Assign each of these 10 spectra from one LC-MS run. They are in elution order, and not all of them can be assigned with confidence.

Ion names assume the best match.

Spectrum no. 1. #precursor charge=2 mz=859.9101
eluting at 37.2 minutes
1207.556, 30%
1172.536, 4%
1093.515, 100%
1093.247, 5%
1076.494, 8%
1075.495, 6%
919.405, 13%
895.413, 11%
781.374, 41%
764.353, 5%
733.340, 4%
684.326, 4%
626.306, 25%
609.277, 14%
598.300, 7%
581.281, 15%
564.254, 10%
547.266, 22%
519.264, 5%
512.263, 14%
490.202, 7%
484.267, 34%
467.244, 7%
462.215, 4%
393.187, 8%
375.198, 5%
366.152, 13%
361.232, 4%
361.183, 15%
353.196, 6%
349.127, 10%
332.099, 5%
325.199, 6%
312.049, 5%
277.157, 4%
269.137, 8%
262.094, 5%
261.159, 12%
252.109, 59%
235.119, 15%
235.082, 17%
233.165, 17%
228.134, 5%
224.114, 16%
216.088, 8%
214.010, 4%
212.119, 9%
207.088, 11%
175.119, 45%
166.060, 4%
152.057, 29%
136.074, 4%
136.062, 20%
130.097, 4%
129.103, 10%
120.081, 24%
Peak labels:
175.12: y1+ +R
361.18: y3+ +AD
547.27: y4+ +W
684.33: y5+ +H
781.37: y6+ +P
895.41: y7+ +N
1093.52: y9+ +PT
1207.56: y10+ +N
261.16: b2+ +FL
375.20: b3+ +N
512.26: b4+ +H
626.31: b5+ +N
764.35: y6-NH3+
1075.50: y9-H2O+
1076.49: y9-NH3+
609.28: b5-NH3+
233.17: a2+
484.27: a4+
224.11: int(NH-CO)
228.13: int(LN)
235.12: int(PH)
252.11: int(NH)
366.15: int(NHN)
733.34: int(PTNPHW)
120.08: imm. F
Top hit: FLNHNPTNPHWADR
Certainty: 0.99
Protein match: Transketolase (tktA, B4EUH6)
Residues: 44-57
Peptide ends: one end was not made by the enzyme

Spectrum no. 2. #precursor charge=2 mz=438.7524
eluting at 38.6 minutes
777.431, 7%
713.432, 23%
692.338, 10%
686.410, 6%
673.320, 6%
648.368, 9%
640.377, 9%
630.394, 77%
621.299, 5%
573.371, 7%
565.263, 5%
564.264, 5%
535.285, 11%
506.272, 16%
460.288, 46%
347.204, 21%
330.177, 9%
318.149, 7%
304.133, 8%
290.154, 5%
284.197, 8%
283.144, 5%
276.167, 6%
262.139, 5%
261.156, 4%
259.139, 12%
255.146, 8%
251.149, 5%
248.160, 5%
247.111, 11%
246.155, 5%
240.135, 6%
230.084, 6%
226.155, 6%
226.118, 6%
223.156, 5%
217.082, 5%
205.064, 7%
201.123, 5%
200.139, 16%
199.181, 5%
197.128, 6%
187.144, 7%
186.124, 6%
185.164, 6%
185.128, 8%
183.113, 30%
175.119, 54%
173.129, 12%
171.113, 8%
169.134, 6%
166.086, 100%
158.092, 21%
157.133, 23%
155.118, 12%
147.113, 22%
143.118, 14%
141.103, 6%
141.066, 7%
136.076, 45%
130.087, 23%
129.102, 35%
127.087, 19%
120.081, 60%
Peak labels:
175.12: y1+ +R
276.17: y2+ +T
347.20: y3+ +A
460.29: y4+ +I
573.37: y5+ +I
630.39: y6+ +G
777.43: y7+ +M(ox)
247.11: b2+ +VM(ox)
304.13: b3+ +G
158.09: y1-NH3+
259.14: y2-NH3+
330.18: y3-NH3+
713.43: y7-CH4SO+
183.11: b2-CH4SO+
240.14: b3-CH4SO+
284.20: int(GII)
318.15: int(M(ox)GI)
Top hit: VM(ox)GIIATR
Certainty: 0.99
Protein match: Cytochrome D ubiquinol oxidase subunit I (cydA, B4ESR3)
Residues: 291-298
Peptide ends: one end was not made by the enzyme

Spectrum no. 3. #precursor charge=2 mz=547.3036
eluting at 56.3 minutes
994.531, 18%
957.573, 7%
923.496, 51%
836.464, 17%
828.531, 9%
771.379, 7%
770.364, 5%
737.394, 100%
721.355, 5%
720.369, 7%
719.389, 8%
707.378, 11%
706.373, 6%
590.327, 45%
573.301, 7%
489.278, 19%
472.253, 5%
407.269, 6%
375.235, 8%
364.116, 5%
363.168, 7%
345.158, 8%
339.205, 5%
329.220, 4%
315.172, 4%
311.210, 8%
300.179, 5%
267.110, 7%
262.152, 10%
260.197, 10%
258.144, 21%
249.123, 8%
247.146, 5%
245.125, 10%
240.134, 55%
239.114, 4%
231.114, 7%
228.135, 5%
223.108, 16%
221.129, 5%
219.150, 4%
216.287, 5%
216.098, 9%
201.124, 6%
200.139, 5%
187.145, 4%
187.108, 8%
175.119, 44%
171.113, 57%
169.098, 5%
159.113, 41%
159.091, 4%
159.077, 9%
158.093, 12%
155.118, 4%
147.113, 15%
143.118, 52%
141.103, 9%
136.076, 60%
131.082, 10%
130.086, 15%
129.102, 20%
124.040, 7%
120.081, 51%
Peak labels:
175.12: y1+ +R
262.15: y2+ +S
375.24: y3+ +L
489.28: y4+ +N
590.33: y5+ +T
737.39: y6+ +F
836.46: y7+ +V
923.50: y8+ +S
994.53: y9+ +A
171.11: b2+ +VA
258.14: b3+ +S
158.09: y1-NH3+
245.13: y2-NH3+
472.25: y4-NH3+
573.30: y5-NH3+
719.39: y6-H2O+
720.37: y6-NH3+
240.13: b3-H2O+
339.21: b4-H2O+
143.12: a2+
131.08: int(AS-CO)
159.08: int(AS)
159.11: int(SV-CO)
169.10: int(SV-H2O)
187.11: int(SV)
200.14: int(NL-CO)
201.12: int(LS)
216.10: int(TN)
219.15: int(VF-CO)
221.13: int(FT-CO)
228.14: int(NL)
231.11: int(FT-H2O)
247.15: int(VF)
249.12: int(FT)
345.16: int(FTN-H2O)
363.17: int(FTN)
120.08: imm. F
Top hit: VASVFTNLSR
Certainty: 0.99
Protein match: UDP-N-acetylmuramoyl-L-alanyl-D-glutamate--2,6-diaminopimelate ligase (murE, B4F116)
Residues: 200-209
Peptide ends: one end was not made by the enzyme

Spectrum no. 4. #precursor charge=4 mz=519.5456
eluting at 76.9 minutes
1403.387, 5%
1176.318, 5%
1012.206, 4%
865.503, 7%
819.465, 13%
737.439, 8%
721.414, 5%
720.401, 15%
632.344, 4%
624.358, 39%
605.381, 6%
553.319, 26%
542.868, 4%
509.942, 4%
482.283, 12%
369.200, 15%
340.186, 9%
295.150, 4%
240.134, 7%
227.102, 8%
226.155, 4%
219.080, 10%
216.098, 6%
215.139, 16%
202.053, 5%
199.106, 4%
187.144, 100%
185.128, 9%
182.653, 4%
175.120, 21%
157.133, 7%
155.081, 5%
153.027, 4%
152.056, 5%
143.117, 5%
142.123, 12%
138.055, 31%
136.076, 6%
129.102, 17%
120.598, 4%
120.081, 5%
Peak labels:
175.12: y1+ +R
369.20: y3+ +GH
482.28: y4+ +I
553.32: y5+ +A
624.36: y6+ +A
737.44: y7+ +I
865.50: y8+ +Q
215.14: b2+ +TI
295.15: y2-NH3+
187.14: a2+
157.13: int(LA-CO)
185.13: int(LA)
199.11: int(PE-CO)
216.10: int(SQ)
226.16: int(KP)
227.10: int(PE)
340.19: int(PEL)
Top hit: TILAEKPELSQQIAAIGHR
Certainty: 0.90
Protein match: Acetate kinase (ackA, B4EZD9)
Residues: 73-91
Peptide ends: one end was not made by the enzyme

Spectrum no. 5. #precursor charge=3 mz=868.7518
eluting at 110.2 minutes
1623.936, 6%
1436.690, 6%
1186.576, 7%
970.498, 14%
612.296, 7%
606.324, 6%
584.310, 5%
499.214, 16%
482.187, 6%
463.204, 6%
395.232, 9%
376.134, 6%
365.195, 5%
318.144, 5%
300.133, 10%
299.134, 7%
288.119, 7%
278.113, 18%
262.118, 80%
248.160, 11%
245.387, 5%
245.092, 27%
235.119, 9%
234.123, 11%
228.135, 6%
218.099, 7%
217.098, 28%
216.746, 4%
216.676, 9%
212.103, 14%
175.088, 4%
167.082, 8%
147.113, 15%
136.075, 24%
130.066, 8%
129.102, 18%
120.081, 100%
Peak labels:
147.11: y1+ +K
248.16: y2+ +T
395.23: y3+ +F
970.50: y8+
1186.58: y10+ +DT
262.12: b2+ +FN
129.10: y1-H2O+
245.09: b2-NH3+
376.13: b3-NH3+
234.12: a2+
212.10: int(PN)
228.14: int(NL)
288.12: int(SEA)
299.13: int(PNS)
365.20: int(HNL)
463.20: int(PNHN)
499.21: int(PNSEA)
612.30: int(PNSEAI)
120.08: imm. F
136.08: imm. Y
Top hit: FNMPNSEAIYLHDTPNHNLFTK at M+1
Certainty: 0.90
Protein match: L,D-TPase catalytic domain-containing protein (PMI0730, B4ET42)
Residues: 455-476

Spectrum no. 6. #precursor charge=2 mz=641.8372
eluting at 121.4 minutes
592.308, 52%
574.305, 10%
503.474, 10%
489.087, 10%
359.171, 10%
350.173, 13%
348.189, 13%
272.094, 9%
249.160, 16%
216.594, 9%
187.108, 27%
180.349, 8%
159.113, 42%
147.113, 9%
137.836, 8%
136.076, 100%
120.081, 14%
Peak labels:
147.11: y1+ +K
348.19: y3+ +NS
592.31: y5+ +PF
187.11: b2+ +SV
350.17: b3+ +Y
574.31: y5-H2O+
159.11: a2+
359.17: int(PFN)
120.08: imm. F
136.08: imm. Y
Top hit: SVYLIDPFNSK
Certainty: 0.99
Protein match: Conjugal transfer protein (taxB, B1VJ57)
Residues: 193-203
Peptide ends: one end was not made by the enzyme

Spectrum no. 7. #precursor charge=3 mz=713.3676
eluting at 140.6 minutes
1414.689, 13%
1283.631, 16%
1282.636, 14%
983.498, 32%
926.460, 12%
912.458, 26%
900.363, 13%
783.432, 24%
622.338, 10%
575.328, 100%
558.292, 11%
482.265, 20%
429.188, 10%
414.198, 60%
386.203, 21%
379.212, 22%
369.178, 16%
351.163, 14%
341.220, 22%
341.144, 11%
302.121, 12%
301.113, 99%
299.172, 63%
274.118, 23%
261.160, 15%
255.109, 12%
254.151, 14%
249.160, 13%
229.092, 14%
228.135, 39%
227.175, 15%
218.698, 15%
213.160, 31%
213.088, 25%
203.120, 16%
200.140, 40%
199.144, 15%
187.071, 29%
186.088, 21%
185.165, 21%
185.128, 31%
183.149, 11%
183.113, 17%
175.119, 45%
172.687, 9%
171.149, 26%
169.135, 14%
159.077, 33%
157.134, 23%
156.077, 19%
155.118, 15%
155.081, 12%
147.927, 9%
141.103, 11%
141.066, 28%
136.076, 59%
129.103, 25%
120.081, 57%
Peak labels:
175.12: y1+ +R
379.21: y3+ +GF
575.33: y5+ +PV
783.43: y7+ +AH
912.46: y8+ +E
983.50: y9+ +A
1282.64: y13+
187.07: b2+ +N(deam)A
301.11: b3+ +N
414.20: b4+ +L
159.08: a2+
386.20: a4+
229.09: int(GGN)
254.15: int(PVG)
299.17: int(ANL)
341.22: int(NLI)
120.08: imm. F
1283.63: y13+ isotope
Top hit: N(deam)ANLIVVMGGNAAEAHPVGFR
Certainty: 0.55
Alternatives: NAN(deam)LIVVMGGNAAEAHPVGFR (0.40)
The peaks do not settle the modification site.
Protein match: Formate dehydrogenase-O, major subunit (fdoG, B4F0S4)
Residues: 221-241

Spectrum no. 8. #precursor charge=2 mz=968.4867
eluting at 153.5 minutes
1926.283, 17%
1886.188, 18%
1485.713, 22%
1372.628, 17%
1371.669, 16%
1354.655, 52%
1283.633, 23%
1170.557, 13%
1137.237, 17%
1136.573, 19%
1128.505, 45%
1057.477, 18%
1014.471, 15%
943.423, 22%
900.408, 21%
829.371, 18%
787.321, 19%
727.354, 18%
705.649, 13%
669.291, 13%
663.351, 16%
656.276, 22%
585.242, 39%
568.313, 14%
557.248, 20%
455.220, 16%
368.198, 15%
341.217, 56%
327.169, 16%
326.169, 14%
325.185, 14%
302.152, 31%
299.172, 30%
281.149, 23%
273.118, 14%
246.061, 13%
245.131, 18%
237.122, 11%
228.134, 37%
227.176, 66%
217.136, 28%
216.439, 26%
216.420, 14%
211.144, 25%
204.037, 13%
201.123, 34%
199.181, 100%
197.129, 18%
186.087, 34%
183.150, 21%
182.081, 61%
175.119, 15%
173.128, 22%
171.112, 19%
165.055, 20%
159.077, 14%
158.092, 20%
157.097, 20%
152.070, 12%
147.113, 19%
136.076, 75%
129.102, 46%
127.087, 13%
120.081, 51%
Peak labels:
182.08: y1+ +Y
281.15: y2+ +V
227.18: b2+ +II
341.22: b3+ +N
1136.57: b12+
1283.63: b13+ +F
1485.71: b15+ +AM
568.31: b6-H2O+
199.18: a2+
273.12: int(NAS)
299.17: int(INA)
302.15: int(MLG)
120.08: imm. F
136.08: imm. Y
Top hit: IINASSIAGHDGFAMLGVY
Certainty: 0.90
Protein match: Diacetyl reductase [(S)-acetoin forming] (budC, B4F1A2)
Residues: 137-155
Peptide ends: one end was not made by the enzyme

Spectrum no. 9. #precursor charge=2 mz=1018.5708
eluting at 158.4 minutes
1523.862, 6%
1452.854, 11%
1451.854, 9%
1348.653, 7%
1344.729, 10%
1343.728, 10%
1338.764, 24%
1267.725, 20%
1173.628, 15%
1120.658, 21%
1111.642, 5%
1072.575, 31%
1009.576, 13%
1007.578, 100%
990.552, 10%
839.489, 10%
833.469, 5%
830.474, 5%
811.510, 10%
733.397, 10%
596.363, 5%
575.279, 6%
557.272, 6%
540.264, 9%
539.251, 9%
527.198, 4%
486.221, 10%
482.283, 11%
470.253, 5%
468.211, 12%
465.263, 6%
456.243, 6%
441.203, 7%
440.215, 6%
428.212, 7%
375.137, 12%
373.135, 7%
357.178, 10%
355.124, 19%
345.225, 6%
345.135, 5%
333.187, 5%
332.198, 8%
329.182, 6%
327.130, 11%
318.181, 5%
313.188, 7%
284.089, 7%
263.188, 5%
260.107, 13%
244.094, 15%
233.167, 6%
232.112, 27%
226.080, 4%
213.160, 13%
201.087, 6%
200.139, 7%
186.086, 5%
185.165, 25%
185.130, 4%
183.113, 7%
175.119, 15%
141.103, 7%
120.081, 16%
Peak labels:
175.12: y1+ +R
345.23: y3+ +AV
482.28: y4+ +H
839.49: y7+ +PFL
1007.58: y9+ +PA
1120.66: y10+ +I
1267.73: y11+ +F
1338.76: y12+ +A
1451.85: y13+ +I
213.16: b2+ +LV
990.55: y9-NH3+
185.17: a2+
185.13: int(AI)
244.09: int(N(deam)GA)
313.19: int(GAIA)
332.20: int(IAF)
357.18: int(N(deam)GAI)
373.14: int(EN(deam)GA)
120.08: imm. F
1452.85: y13+ isotope
Top hit: LVEN(deam)GAIAFIPAPFLHAVR
Certainty: 0.90
Protein match: Exoribonuclease 2 (rnb, B4EW02)
Residues: 584-602

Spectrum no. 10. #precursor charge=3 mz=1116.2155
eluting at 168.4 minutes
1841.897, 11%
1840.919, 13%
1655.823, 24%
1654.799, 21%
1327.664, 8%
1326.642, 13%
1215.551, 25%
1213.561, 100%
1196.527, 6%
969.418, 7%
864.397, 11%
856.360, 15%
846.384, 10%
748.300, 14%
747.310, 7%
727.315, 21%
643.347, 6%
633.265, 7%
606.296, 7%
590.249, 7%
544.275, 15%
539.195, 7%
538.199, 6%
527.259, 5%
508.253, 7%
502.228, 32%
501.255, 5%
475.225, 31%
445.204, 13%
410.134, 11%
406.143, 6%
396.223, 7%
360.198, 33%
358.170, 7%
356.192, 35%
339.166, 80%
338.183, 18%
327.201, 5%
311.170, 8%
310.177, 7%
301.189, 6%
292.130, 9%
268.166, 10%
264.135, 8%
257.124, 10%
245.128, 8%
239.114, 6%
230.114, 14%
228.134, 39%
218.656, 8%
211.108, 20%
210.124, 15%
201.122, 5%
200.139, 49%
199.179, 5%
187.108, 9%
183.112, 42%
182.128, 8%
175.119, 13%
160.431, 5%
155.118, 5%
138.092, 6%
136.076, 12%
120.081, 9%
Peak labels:
175.12: y1+ +R
360.20: y3+ +AN
475.23: y4+ +D
590.25: y5+ +D
727.32: y6+ +H
856.36: y7+ +E
1213.56: y10+ +PFL
1326.64: y11+ +I
1654.80: y15+
1840.92: y17+ +SV
228.13: b2+ +QV
356.19: b3+ +Q
864.40: b7+
1196.53: y10-NH3+
210.12: b2-H2O+
211.11: b2-NH3+
338.18: b3-H2O+
339.17: b3-NH3+
502.23: b4-NH3+
633.27: b5-NH3+
747.31: b6-H2O+
748.30: b6-NH3+
846.38: b7-H2O+
200.14: a2+
183.11: int(SL-H2O)
187.11: int(VS)
201.12: int(SL)
230.11: int(TQ)
245.13: int(PF)
257.12: int(QQ)
264.14: int(QY-CO)
292.13: int(QY)
327.20: int(QVV)
358.17: int(TQQ)
445.20: int(STQQ)
527.26: int(FLEH)
538.20: int(QYMD)
120.08: imm. F
136.08: imm. Y
Top hit: QVQYMDVSTQQVVSVGASLIPFLEHDDANR
Certainty: 0.90
Protein match: DNA-directed RNA polymerase subunit beta (rpoB, B4EYU9)
Residues: 649-678
Peptide ends: one end was not made by the enzyme

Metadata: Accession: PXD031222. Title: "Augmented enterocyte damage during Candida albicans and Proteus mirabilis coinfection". Species listed for the study: Candida albicans and Proteus mirabilis HI4320. Sample conditions: strain: HI4320; medium: KBM cell culture medium; treatment: none (unconditioned medium); time: 5 h. Peptides were produced with trypsin as the protease. Instrument | Q Exactive HF.